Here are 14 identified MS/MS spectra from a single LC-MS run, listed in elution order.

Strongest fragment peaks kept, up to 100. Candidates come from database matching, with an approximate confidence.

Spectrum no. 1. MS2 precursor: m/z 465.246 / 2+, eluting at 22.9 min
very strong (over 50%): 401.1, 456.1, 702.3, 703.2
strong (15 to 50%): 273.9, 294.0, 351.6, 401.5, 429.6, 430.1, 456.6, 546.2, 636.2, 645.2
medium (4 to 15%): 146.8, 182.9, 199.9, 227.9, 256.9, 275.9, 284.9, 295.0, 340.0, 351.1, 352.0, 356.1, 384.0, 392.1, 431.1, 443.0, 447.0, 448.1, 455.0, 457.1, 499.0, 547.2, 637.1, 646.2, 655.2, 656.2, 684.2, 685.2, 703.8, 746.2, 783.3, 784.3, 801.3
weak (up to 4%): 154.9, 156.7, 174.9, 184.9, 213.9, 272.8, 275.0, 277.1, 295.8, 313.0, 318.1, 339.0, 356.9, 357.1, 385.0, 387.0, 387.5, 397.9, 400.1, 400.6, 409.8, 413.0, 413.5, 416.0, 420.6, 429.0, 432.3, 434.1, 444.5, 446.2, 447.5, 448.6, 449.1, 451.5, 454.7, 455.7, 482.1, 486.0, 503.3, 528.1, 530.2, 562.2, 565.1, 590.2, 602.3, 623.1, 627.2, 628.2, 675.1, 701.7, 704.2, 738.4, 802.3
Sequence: AGVGVDHFK
Chance of being right: 99%
PTMs: none | Intensity explained: 63%
Labelled peaks:
- a3, 199.9
- b3, 227.9
- b4, 284.9
- y2, 294.0
- y6++, 351.6
- a5, 356.1
- b5, 384.0
- b5 isotope, 385.0
- y7++, 401.1
- y8++, 429.6
- y3, 431.1
- precursor-H2O++, 456.1
- b6, 499.0
- y4-H2O, 528.1
- y4, 546.2
- y4 isotope, 547.2
- y5-H2O, 627.2
- y5-NH3, 628.2
- b7, 636.2
- b7 isotope, 637.1
- y5, 645.2
- y5 isotope, 646.2
- y6-H2O, 684.2
- y6-NH3, 685.2
- y6, 702.3
- y6 isotope, 703.2
- b8, 783.3
- y7, 801.3
- y7 isotope, 802.3

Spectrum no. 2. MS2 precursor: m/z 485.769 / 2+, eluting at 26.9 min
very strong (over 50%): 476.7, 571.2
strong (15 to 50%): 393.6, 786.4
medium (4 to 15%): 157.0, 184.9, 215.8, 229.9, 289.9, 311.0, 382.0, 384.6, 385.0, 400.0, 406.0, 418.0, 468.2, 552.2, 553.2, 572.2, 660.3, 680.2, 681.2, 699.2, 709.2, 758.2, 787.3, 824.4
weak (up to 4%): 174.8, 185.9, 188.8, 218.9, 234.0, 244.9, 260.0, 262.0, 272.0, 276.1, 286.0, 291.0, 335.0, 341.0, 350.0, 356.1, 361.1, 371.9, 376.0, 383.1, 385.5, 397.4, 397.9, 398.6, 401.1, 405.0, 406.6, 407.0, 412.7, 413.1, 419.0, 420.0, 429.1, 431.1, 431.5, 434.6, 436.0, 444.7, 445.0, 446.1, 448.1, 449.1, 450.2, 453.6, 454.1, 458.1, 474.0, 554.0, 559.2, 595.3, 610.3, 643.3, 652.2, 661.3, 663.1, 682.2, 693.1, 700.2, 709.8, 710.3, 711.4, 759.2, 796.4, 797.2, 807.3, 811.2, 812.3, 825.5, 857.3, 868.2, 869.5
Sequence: ALSQPLADR
Chance of being right: 99%
PTMs: none | Intensity explained: 53%
Labelled peaks:
- y1, 174.8
- b2, 184.9
- y2, 289.9
- y3, 361.1
- b4-H2O, 382.0
- y7++, 393.6
- b4, 400.0
- b4 isotope, 401.1
- precursor-H2O++, 476.7
- y5, 571.2
- y5 isotope, 572.2
- y6, 699.2
- y6 isotope, 700.2
- y7, 786.4
- y7 isotope, 787.3

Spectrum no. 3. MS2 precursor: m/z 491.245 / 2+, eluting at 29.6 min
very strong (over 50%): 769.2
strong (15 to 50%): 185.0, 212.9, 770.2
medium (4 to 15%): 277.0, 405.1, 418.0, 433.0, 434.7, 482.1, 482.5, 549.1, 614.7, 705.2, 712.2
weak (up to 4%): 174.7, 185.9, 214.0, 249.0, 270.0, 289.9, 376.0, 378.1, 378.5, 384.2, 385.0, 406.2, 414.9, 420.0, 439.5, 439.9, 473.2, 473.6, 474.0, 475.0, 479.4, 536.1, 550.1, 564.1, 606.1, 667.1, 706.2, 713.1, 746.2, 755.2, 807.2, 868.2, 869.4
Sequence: LVGYMQDR
Chance of being right: 99%
PTMs: none | Intensity explained: 78%
Labelled peaks:
- a2, 185.0
- b2, 212.9
- b3, 270.0
- y6-H2O++, 376.0
- y6++, 385.0
- a4, 405.1
- y3, 418.0
- b4, 433.0
- y7++, 434.7
- precursor-H2O++, 482.1
- y4, 549.1
- y4 isotope, 550.1
- b5, 564.1
- y5, 712.2
- y5 isotope, 713.1
- y6, 769.2
- y6 isotope, 770.2
- b7, 807.2

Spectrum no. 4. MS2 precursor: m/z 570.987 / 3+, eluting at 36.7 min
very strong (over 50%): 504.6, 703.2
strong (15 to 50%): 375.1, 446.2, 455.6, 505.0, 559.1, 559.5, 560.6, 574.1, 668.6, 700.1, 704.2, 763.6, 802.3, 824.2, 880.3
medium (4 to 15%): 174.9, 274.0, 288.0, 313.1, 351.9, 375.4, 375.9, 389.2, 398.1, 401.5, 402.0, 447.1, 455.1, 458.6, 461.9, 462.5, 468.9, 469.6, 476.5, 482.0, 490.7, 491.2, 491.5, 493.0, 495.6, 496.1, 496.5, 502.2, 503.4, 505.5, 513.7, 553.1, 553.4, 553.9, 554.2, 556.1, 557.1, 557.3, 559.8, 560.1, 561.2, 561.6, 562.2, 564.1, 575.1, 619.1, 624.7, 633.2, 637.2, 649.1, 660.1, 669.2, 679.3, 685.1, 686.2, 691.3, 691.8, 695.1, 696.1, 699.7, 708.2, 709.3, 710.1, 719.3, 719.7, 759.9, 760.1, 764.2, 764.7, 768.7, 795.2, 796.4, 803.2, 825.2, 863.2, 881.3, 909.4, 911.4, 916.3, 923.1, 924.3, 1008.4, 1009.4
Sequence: ALKPLNASNVEQATVR
Chance of being right: 99%
PTMs: none | Intensity explained: 36%
Labelled peaks:
- y1, 174.9
- y2, 274.0
- b3, 313.1
- y3, 375.1
- b8++, 398.1
- y4, 446.2
- y4 isotope, 447.1
- b9++, 455.1
- y8++, 458.6
- y9++, 502.2
- b10++, 504.6
- y5, 574.1
- y5 isotope, 575.1
- b12++, 633.2
- b6, 637.2
- y13++, 699.7
- y6, 703.2
- y6 isotope, 704.2
- b14++, 719.3
- y7, 802.3
- y7 isotope, 803.2
- b9, 909.4
- y8, 916.3
- b10, 1008.4

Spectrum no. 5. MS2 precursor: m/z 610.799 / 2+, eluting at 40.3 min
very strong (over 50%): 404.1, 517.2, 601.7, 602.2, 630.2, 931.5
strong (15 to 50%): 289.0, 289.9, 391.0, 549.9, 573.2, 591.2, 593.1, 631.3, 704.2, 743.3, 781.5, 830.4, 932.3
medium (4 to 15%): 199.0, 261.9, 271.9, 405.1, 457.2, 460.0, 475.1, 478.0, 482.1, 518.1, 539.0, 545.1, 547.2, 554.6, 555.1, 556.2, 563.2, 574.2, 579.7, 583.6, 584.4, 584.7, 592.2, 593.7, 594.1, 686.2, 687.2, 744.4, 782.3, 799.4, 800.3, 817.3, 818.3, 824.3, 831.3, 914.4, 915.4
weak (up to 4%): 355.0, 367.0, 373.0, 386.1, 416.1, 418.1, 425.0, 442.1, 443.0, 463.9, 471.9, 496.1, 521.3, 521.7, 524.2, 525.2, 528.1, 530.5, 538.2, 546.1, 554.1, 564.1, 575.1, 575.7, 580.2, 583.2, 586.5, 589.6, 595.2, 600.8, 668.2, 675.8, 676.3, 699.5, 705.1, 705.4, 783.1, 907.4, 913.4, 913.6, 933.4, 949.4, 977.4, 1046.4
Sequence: C(cam)ETSILIDNR
Chance of being right: 99%
PTMs: carbamidomethylation on C1 | Intensity explained: 61%
Labelled peaks:
- a2, 261.9
- y2, 289.0
- b3-H2O, 373.0
- y3-H2O, 386.1
- b3, 391.0
- y3, 404.1
- y3 isotope, 405.1
- b4-H2O, 460.0
- b4, 478.0
- y4, 517.2
- y4 isotope, 518.1
- b5-H2O, 573.2
- b5-H2O isotope, 574.2
- b5, 591.2
- precursor-H2O++, 601.7
- y5, 630.2
- y5 isotope, 631.3
- b6-H2O, 686.2
- b6-H2O isotope, 687.2
- b6, 704.2
- b6 isotope, 705.1
- y6, 743.3
- y6 isotope, 744.4
- b7-H2O, 799.4
- b7, 817.3
- b7 isotope, 818.3
- y7, 830.4
- y7 isotope, 831.3
- y8-H2O, 913.4
- b8-H2O or y8-NH3, 914.4
- y8, 931.5
- b9, 1046.4

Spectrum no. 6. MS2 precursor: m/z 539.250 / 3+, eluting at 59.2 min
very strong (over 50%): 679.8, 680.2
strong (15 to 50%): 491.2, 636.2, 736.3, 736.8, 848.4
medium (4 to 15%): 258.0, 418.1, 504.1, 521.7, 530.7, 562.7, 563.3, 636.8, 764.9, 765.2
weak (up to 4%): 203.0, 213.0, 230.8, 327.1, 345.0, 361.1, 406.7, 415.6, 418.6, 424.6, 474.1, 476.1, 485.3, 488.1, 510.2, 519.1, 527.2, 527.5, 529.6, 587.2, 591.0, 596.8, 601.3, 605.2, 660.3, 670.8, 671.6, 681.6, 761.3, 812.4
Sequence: SGISFSSDFAEHGFK
Chance of being right: 99%
PTMs: none | Intensity explained: 51%
Labelled peaks:
- b3, 258.0
- y7++, 418.1
- b5-H2O, 474.1
- b10-H2O++ or y13+++, 491.2
- y9++, 519.1
- y10++, 562.7
- y11++, 636.2
- y12-H2O++, 670.8
- y12++, 679.8
- y13++, 736.3
- y14++, 764.9

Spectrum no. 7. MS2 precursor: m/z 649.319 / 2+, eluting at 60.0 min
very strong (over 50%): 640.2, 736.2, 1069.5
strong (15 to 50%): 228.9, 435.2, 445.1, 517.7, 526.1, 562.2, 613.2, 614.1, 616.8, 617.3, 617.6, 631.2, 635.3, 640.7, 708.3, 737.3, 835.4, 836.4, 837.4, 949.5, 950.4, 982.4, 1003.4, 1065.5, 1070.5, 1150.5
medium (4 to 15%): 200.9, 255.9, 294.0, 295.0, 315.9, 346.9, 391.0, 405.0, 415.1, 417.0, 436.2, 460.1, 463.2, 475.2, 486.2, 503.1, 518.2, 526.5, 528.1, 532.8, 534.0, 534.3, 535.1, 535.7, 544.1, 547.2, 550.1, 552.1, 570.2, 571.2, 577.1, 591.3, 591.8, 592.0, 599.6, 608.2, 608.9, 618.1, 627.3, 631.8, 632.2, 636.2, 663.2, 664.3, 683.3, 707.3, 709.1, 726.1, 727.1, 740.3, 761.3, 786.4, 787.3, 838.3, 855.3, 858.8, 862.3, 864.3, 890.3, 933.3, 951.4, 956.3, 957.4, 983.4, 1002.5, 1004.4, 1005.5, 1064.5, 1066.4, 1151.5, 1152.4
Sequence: VESFVTPDEFK
Chance of being right: 99%
PTMs: none | Intensity explained: 41%
Labelled peaks:
- b2, 228.9
- y2, 294.0
- a4, 435.2
- b4-H2O, 445.1
- b4, 463.2
- b5, 562.2
- y5, 635.3
- y5 isotope, 636.2
- precursor-H2O++, 640.2
- b6, 663.2
- y6, 736.2
- y6 isotope, 737.3
- y7, 835.4
- y7 isotope, 836.4
- y8, 982.4
- y8 isotope, 983.4
- y9, 1069.5
- y9 isotope, 1070.5

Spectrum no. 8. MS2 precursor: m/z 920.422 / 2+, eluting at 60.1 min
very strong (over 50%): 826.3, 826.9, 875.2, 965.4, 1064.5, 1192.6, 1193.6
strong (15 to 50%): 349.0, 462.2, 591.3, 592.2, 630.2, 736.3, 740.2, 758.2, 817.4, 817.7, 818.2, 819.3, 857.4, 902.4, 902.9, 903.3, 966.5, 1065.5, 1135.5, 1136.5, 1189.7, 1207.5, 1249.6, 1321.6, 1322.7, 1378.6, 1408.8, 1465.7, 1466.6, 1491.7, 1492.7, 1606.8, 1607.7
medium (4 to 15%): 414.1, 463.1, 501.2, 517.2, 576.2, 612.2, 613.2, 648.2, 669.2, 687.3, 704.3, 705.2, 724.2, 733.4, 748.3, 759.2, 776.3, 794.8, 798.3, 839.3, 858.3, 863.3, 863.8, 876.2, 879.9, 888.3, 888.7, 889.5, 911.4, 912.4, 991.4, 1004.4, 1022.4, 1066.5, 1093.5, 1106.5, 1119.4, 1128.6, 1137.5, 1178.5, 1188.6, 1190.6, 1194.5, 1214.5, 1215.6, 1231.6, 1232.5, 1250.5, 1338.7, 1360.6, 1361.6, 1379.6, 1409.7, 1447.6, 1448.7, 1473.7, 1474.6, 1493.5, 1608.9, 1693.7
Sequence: STWGSEGAVM(ox)NLEIDSK
Chance of being right: 99%
PTMs: oxidation on M10 | Intensity explained: 62%
Labelled peaks:
- y3, 349.0
- b4-H2O, 414.1
- y4, 462.2
- y4 isotope, 463.1
- b5-H2O, 501.2
- y5, 591.3
- y5 isotope, 592.2
- b6-H2O, 630.2
- b6, 648.2
- y6-NH3 or b7-H2O, 687.3
- y6, 704.3
- y14++, 733.4
- a8, 748.3
- b8, 776.3
- y7, 818.2
- y7 isotope, 819.3
- y15++, 826.3
- b9-H2O, 857.4
- b9-H2O isotope, 858.3
- precursor-H2O++, 911.4
- y8, 965.4
- y8 isotope, 966.5
- b10-H2O, 1004.4
- b10, 1022.4
- y9, 1064.5
- y9 isotope, 1065.5
- b11-NH3, 1119.4
- y10, 1135.5
- y11, 1192.6
- y11 isotope, 1193.6
- b12-H2O, 1231.6
- b12-NH3, 1232.5
- b12, 1249.6
- b12 isotope, 1250.5
- y12, 1321.6
- y12 isotope, 1322.7
- b13-H2O, 1360.6
- b13, 1378.6
- b13 isotope, 1379.6
- y13, 1408.8
- y13 isotope, 1409.7
- y14, 1465.7
- y14 isotope, 1466.6
- b14-H2O, 1473.7
- b14-NH3, 1474.6
- b14, 1491.7
- b14 isotope, 1492.7
- b15, 1606.8
- b15 isotope, 1607.7
- b16, 1693.7

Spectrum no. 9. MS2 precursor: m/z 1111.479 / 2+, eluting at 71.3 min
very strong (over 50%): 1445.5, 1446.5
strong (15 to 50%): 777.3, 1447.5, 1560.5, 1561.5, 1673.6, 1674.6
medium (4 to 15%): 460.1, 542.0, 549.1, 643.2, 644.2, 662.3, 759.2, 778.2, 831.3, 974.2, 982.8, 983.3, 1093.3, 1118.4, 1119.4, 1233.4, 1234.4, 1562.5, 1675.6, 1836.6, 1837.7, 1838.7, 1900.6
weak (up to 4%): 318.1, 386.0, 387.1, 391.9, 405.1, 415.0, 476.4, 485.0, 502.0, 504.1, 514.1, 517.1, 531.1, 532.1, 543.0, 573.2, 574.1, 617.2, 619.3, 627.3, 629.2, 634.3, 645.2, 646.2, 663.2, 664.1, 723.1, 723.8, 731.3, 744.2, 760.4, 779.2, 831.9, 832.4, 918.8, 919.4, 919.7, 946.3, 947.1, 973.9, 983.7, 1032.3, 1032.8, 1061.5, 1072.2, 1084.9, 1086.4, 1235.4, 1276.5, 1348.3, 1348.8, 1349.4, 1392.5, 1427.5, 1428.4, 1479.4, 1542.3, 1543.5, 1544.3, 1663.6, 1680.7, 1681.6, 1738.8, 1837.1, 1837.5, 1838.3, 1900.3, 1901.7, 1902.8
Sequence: ASVQYLDPDDGDDSTTGYFR
Chance of being right: 85%
Runners-up: ASVQYLDPDDGDDTTSGYFR - 5%
PTMs: none | Intensity explained: 68%
Labelled peaks, taking the likeliest candidate:
- b5-H2O, 531.1
- y4, 542.0
- y4 isotope, 543.0
- b5, 549.1
- a6, 634.3
- y5, 643.2
- b6-H2O, 644.2
- b6, 662.3
- b6 isotope, 663.2
- y6, 744.2
- b7-H2O, 759.2
- b7, 777.3
- b7 isotope, 778.2
- y7, 831.3
- y16++, 918.8
- y8, 946.3
- y17++, 982.8
- y18++, 1032.3
- b10-H2O, 1086.4
- y10, 1118.4
- y10 isotope, 1119.4
- y11, 1233.4
- b12, 1276.5
- y12, 1348.3
- y13-H2O, 1427.5
- y13-NH3, 1428.4
- y13, 1445.5
- y13 isotope, 1446.5
- y14, 1560.5
- y14 isotope, 1561.5
- y15, 1673.6
- y15 isotope, 1674.6
- y16, 1836.6
- b18, 1900.6
- b18 isotope, 1901.7

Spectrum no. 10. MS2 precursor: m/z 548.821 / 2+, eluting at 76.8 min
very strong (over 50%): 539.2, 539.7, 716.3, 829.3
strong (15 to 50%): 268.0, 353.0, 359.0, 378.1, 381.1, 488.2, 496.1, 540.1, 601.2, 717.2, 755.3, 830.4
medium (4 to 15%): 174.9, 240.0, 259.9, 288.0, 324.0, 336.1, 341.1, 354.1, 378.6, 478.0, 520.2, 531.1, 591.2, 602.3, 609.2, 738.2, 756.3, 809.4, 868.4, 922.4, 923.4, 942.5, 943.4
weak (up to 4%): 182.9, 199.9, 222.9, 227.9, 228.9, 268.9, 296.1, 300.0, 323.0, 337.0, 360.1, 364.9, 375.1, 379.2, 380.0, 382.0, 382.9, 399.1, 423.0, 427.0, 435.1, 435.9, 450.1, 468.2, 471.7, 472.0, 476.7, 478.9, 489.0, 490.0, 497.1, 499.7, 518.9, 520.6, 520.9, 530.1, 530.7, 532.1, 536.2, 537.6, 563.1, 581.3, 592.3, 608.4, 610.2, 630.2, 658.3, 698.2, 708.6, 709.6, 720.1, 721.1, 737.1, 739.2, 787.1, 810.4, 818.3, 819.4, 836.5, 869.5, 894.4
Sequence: GPLLDLEAIR
Chance of being right: 99%
PTMs: none | Intensity explained: 64%
Labelled peaks:
- y1, 174.9
- a3, 240.0
- b3, 268.0
- y2, 288.0
- y3-H2O, 341.1
- a4, 353.0
- y3, 359.0
- y3 isotope, 360.1
- b4, 381.1
- b4 isotope, 382.0
- y8++, 471.7
- y4, 488.2
- y4 isotope, 489.0
- b5, 496.1
- b5 isotope, 497.1
- y9++, 520.2
- precursor-H2O++, 539.7
- b6-H2O, 591.2
- b6-H2O isotope, 592.3
- y5, 601.2
- y5 isotope, 602.3
- b6, 609.2
- b6 isotope, 610.2
- y6, 716.3
- y6 isotope, 717.2
- b7-H2O, 720.1
- b7-H2O isotope, 721.1
- b7, 738.2
- b7 isotope, 739.2
- b8, 809.4
- b8 isotope, 810.4
- y7, 829.3
- y7 isotope, 830.4
- b9, 922.4
- b9 isotope, 923.4
- y8, 942.5
- y8 isotope, 943.4

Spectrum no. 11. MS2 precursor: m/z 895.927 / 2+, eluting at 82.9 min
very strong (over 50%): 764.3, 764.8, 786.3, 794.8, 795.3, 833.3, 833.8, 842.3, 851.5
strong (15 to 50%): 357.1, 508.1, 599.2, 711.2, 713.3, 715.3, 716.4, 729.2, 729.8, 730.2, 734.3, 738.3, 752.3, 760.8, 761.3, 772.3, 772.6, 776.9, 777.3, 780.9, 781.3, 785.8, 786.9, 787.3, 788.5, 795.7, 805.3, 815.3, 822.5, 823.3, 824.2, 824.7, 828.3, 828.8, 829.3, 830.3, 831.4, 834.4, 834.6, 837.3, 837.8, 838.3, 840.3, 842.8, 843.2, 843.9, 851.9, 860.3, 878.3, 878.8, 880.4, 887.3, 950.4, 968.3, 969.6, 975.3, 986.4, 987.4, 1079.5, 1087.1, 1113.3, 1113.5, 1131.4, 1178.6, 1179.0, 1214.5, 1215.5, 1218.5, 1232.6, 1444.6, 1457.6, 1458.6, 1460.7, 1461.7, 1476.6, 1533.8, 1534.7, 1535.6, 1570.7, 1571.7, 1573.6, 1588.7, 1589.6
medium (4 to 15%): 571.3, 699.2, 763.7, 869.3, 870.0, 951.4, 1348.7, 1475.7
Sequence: EKPDFSTYYTNELLA
Chance of being right: 99%
PTMs: none | Intensity explained: 22%
Labelled peaks:
- b5-H2O, 599.2
- b13++, 794.8
- b7, 805.3
- y7, 823.3
- y7 isotope, 824.2
- y14++, 831.4
- b14++, 851.5
- b8-H2O, 950.4
- b8, 968.3
- y8, 986.4
- b9-H2O, 1113.5
- b9, 1131.4
- b10-H2O, 1214.5
- b10-NH3, 1215.5
- b10, 1232.6
- b12-H2O, 1457.6
- b12, 1475.7
- y13, 1533.8
- b13-H2O, 1570.7
- b13, 1588.7

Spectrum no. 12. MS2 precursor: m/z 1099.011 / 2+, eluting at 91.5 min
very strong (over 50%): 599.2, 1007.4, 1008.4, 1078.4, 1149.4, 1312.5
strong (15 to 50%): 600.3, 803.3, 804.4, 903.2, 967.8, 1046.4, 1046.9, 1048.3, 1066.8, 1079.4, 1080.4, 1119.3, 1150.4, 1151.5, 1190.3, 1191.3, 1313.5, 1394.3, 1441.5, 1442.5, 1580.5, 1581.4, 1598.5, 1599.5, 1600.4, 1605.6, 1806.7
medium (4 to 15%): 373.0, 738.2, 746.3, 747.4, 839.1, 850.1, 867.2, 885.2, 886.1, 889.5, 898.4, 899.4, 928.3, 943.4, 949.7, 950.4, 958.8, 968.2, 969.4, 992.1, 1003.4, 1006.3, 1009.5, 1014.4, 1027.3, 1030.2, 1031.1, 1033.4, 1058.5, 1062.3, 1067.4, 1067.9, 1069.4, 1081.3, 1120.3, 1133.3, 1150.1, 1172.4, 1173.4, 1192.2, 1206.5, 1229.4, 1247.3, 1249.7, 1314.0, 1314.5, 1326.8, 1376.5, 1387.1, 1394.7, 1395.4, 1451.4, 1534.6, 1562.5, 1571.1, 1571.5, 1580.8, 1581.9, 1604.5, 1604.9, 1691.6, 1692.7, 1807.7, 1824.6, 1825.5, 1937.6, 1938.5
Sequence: YVEGGSYEYAAGM(ox)GFPELIK
Chance of being right: 99%
PTMs: oxidation on M13 | Intensity explained: 64%
Labelled peaks:
- y3, 373.0
- y5, 599.2
- y5 isotope, 600.3
- b7-H2O, 738.2
- y6, 746.3
- y7, 803.3
- y7 isotope, 804.4
- b8-H2O, 867.2
- b8, 885.2
- y17++, 903.2
- y8, 950.4
- y18++, 967.8
- y9, 1007.4
- y9 isotope, 1008.4
- b9-H2O, 1030.2
- b9, 1048.3
- y10, 1078.4
- y10 isotope, 1079.4
- b10, 1119.3
- b10 isotope, 1120.3
- y11, 1149.4
- b11-H2O, 1172.4
- b11-H2O isotope, 1173.4
- b11, 1190.3
- b11 isotope, 1191.3
- b12-H2O, 1229.4
- b12, 1247.3
- y12, 1312.5
- y12 isotope, 1313.5
- b13-H2O, 1376.5
- b13, 1394.3
- y13, 1441.5
- y13 isotope, 1442.5
- b14, 1451.4
- b15-H2O, 1580.5
- b15, 1598.5
- b15 isotope, 1599.5
- y14, 1604.5
- y15, 1691.6
- y15 isotope, 1692.7
- b17, 1824.6
- b18, 1937.6
- b18 isotope, 1938.5

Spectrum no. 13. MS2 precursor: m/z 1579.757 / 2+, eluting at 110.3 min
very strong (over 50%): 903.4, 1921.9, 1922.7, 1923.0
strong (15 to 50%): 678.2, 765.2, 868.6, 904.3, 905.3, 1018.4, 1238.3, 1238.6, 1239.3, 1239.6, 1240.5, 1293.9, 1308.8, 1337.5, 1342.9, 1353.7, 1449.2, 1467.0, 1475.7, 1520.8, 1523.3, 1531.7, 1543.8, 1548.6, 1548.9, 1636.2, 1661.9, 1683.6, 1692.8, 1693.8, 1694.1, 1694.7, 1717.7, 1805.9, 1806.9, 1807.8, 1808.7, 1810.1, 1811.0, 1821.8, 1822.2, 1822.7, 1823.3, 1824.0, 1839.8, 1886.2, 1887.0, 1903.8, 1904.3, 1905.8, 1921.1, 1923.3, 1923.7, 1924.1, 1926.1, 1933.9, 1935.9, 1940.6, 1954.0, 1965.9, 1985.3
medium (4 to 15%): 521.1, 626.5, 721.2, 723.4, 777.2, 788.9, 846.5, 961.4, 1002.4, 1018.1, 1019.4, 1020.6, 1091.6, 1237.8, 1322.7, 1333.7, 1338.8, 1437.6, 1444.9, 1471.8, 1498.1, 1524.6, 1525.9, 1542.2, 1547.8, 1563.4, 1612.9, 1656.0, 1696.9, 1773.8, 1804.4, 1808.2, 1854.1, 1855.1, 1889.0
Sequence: DSPAIAVIQTLQDNGAQVVGYDPEGMENAR
Chance of being right: 90%
PTMs: none | Intensity explained: 24%
Labelled peaks:
- a7, 626.5
- y8, 903.4
- y8 isotope, 904.3
- y9, 1018.4
- y9 isotope, 1019.4
- b11-H2O, 1091.6
- b12, 1237.8
- y11, 1238.3
- y12, 1337.5
- b14, 1467.0
- y14-NH3, 1547.8
- y16, 1692.8
- y16 isotope, 1693.8
- b18, 1821.8
- b19, 1921.1
- y18, 1921.9
- y18 isotope, 1922.7

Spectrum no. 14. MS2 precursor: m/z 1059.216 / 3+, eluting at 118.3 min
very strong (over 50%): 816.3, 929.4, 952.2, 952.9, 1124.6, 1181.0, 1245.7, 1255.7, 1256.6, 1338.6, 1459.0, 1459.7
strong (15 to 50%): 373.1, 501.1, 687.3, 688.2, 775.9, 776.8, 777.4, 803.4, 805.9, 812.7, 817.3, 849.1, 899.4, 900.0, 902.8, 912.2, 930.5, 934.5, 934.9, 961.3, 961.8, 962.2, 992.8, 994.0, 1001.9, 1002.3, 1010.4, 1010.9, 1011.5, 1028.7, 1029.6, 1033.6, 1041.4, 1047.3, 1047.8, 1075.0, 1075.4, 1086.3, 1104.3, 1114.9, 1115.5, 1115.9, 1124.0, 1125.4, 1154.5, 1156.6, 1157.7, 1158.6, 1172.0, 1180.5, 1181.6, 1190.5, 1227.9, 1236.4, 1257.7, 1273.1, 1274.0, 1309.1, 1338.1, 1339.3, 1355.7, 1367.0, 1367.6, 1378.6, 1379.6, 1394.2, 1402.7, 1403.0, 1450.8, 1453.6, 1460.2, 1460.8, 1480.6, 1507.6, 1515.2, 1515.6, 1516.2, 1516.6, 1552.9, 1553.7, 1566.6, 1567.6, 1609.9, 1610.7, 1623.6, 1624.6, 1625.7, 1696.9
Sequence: DRPFFGELVEGMTSGPTVVQVLEGEGAILK
Chance of being right: 99%
PTMs: none | Intensity explained: 42%
Labelled peaks:
- y7, 687.3
- y7 isotope, 688.2
- y15++, 777.4
- b15-H2O++, 803.4
- y16++, 805.9
- b15++, 812.7
- y8, 816.3
- y8 isotope, 817.3
- y17++, 849.1
- y18++, 899.4
- y9, 929.4
- y9 isotope, 930.5
- b18++, 961.3
- b19++, 1010.4
- y10, 1028.7
- b21++, 1124.0
- y11, 1156.6
- y11 isotope, 1157.7
- b22++, 1181.0
- b10, 1190.5
- y12, 1255.7
- b25++, 1338.6
- b12, 1378.6
- b27++, 1402.7
- b28++, 1459.0
- b29++, 1515.6
- y15, 1552.9
- y15 isotope, 1553.7
- b14, 1566.6
- y16, 1609.9
- y16 isotope, 1610.7
- b15, 1623.6
- b15 isotope, 1624.6
- y17, 1696.9

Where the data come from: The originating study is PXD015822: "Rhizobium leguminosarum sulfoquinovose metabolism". This one is from Rhizobium cf. leguminosarum. The sample: material: whole cell lysate; treatment: sulfoquinovose. The digest was prepared with trypsin. Run on LTQ Orbitrap Elite, fragmented with CID. Fragment masses are of low resolution, good to about 0.5 m/z.